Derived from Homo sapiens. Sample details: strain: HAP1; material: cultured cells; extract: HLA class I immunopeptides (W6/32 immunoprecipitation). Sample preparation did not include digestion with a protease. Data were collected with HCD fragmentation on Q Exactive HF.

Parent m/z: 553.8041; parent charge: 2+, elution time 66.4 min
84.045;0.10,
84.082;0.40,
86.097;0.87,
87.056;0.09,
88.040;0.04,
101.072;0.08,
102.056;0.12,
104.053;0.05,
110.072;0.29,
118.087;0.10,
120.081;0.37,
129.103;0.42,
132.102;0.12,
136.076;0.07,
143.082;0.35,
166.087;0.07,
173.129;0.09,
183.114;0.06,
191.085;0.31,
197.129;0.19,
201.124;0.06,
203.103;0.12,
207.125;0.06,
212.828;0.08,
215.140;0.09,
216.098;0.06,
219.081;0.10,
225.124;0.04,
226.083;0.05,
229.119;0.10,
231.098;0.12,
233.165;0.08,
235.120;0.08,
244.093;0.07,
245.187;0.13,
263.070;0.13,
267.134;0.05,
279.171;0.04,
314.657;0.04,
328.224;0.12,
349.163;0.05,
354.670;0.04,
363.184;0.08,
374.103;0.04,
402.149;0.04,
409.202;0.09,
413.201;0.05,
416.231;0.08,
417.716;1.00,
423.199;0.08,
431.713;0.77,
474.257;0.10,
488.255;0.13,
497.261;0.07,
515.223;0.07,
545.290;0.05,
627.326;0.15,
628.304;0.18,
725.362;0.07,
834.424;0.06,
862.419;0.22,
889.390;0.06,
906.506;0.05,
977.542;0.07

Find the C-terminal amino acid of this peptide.
Leucine or isoleucine, symbol L/I.

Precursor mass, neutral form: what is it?
By the relation M = (m/z − 1.00728) × 2, M is 1105.594 Da.

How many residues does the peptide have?
A total of 9 residues.

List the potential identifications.
NEDRLPHLL (near certain)

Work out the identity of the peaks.
y1 132.10 | y2 245.19 | b2 244.09 | b4 515.22 | b5 628.30 | b5(2+) 314.66 | b6 725.36 | b6(2+) 363.18 | b7 862.42 | b7(2+) 431.71 | b8(2+) 488.26 | b2-H2O 226.08 | b6-NH3(2+) 354.67 | b7-NH3(2+) 423.20 | a1 87.06 | a2 216.10 | a7 834.42 | p-NH3(2+) 545.29 | Imm-E-H2O 84.05 | Imm-L/I 86.10 | Imm-D 88.04 | Imm-E 102.06 | Imm-H 110.07

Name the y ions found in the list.
y1 and y2.

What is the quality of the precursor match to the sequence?
Calculated m/z 553.8013 implies an error of +5.1 ppm.

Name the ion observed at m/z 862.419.
It is b7 at m/z 862.419: the first 7 residues (NEDRLPH), charge 1+.